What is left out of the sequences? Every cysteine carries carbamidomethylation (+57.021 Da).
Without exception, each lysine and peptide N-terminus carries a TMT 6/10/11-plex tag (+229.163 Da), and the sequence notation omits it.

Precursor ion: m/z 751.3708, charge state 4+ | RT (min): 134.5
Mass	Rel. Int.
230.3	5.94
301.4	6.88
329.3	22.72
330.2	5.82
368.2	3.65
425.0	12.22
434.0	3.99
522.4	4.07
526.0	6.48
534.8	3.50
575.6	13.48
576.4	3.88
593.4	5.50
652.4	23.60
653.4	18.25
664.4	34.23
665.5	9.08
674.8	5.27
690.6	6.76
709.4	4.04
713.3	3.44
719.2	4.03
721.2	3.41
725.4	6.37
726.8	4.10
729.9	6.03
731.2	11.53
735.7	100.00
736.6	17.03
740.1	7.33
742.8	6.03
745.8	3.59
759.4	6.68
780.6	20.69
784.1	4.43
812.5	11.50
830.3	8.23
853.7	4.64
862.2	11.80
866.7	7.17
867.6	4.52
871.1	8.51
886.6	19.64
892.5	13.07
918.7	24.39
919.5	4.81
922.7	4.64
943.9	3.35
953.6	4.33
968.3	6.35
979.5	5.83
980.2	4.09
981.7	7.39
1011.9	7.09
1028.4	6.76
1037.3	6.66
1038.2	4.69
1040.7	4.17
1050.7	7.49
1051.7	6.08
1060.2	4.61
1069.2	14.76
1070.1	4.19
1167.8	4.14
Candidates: unidentified

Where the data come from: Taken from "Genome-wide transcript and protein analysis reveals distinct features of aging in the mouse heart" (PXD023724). The origin of the sample is Mus musculus. Recorded for this sample: strain: Diversity Outbred; material: heart; mixed in run: 10 mice of ages 6, 12 and 18 months, both sexes. Cleaved with trypsin. Instrument used: Orbitrap Fusion. Fragmentation used: CID. MS2 resolution: low (0.5 m/z tolerance).